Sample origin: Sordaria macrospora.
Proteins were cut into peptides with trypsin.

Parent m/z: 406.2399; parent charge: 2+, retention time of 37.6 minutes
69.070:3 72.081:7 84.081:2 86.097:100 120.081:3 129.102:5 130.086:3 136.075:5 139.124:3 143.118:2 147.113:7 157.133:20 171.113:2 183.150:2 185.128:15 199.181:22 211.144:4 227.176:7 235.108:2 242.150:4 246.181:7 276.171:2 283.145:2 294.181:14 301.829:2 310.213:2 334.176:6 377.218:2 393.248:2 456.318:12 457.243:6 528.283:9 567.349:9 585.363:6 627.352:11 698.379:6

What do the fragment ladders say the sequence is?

Since the precursor at m/z 406.2399 has charge 2+, its neutral mass is 810.465 Da.

y ladder, read from the C-terminal end, beginning with water plus a proton (19.018):
y1 147.113: +128.095 = K
y2 294.181: +147.068 = F
y3 457.243: +163.062 = Y
y4 528.283: +71.040 = A
y5 627.352: +99.069 = V
y6 698.379: +71.027 = A
Step from the final y ion to the whole peptide (MH+): 113.09 = L/I

matched_peptide = IAVAYFK; calculated_mass = 810.464 Da. These steps cannot tell L from I.

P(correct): 0.99
Peak annotations: [(86.097, "imm(L/I)"), (157.133, "a2"), (185.128, "b2"), (294.181, "y2"), (627.352, "y5"), (528.283, "y4"), (72.081, "imm(V)"), (147.113, "y1"), (334.176, "internal VAY"), (698.379, "y6"), (457.243, "y3"), (129.102, "y1-H2O"), (136.075, "imm(Y)"), (242.150, "internal AVA"), (120.081, "imm(F)"), (130.086, "y1-NH3"), (171.113, "internal AV"), (84.081, "imm(K-NH3)"), (143.118, "internal AV-CO"), (276.171, "y2-H2O"), (235.108, "internal AY")]